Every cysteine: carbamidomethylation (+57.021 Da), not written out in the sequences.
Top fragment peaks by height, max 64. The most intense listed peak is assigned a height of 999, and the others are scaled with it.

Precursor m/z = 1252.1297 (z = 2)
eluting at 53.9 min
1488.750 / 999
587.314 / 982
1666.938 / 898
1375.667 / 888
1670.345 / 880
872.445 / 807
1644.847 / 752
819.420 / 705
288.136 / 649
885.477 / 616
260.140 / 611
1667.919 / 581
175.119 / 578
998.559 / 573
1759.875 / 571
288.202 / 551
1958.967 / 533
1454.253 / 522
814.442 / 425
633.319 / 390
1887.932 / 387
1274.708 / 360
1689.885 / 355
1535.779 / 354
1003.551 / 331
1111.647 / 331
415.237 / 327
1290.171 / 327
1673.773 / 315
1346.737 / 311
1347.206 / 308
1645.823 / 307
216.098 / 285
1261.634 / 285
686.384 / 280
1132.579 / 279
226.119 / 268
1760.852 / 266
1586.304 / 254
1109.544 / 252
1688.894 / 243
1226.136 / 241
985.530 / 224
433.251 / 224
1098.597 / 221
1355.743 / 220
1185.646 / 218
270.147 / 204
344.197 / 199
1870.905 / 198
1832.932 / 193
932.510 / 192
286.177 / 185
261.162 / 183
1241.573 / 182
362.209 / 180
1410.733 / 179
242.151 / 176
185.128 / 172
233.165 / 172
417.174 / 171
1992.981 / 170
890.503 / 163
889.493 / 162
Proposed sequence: ALTPQCGSGDELYIIAGAVPSDLR (confidence 0.99)
Modifications: only the fixed ones
Formula: C108H175N29O37S
Precursor mass error: +1.0 ppm
Intensity explained: 26%
Protein: ENDOD1 protein (ENDOD1, A7YY77)
Location: 185-208
Precursor neutral mass: 2502.245 Da
Order not shown by the fragments: A1-L2, P4-Q5, G7-S8, G9-L12, G17-A18, P20-D22
Peak annotations:
1488.750 / 999 (?)
587.314 / 982 (y5)
1666.938 / 898 (?)
1375.667 / 888 (?)
1670.345 / 880 (?)
872.445 / 807 (?)
1644.847 / 752 (?)
819.420 / 705 (?)
288.136 / 649 (?)
885.477 / 616 (y9)
260.140 / 611 (?)
1667.919 / 581 (?)
175.119 / 578 (y1)
998.559 / 573 (y10)
1759.875 / 571 (?)
288.202 / 551 (y2)
1958.967 / 533 (?)
1454.253 / 522 (?)
814.442 / 425 (y8)
633.319 / 390 (?)
1887.932 / 387 (?)
1274.708 / 360 (y12)
1689.885 / 355 (y16 iso1)
1535.779 / 354 (?)
1003.551 / 331 (?)
1111.647 / 331 (y11)
415.237 / 327 (?)
1290.171 / 327 (?)
1673.773 / 315 (?)
1346.737 / 311 (?)
1347.206 / 308 (?)
1645.823 / 307 (?)
216.098 / 285 (?)
1261.634 / 285 (?)
686.384 / 280 (y6)
1132.579 / 279 (?)
226.119 / 268 (?)
1760.852 / 266 (?)
1586.304 / 254 (?)
1109.544 / 252 (y21^2)
1688.894 / 243 (y16)
1226.136 / 241 (?)
985.530 / 224 (?)
433.251 / 224 (?)
1098.597 / 221 (?)
1355.743 / 220 (?)
1185.646 / 218 (?)
270.147 / 204 (?)
344.197 / 199 (?)
1870.905 / 198 (?)
1832.932 / 193 (y18)
932.510 / 192 (?)
286.177 / 185 (b3)
261.162 / 183 (?)
1241.573 / 182 (?)
362.209 / 180 (?)
1410.733 / 179 (?)
242.151 / 176 (internal IAG)
185.128 / 172 (b2)
233.165 / 172 (?)
417.174 / 171 (?)
1992.981 / 170 (y19)
890.503 / 163 (?)
889.493 / 162 (?)

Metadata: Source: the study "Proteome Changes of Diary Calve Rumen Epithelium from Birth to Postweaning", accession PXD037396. Species sampled: Bos taurus. The peptides come from proteins digested with trypsin. Instrument and fragmentation method: Q Exactive HF, HCD.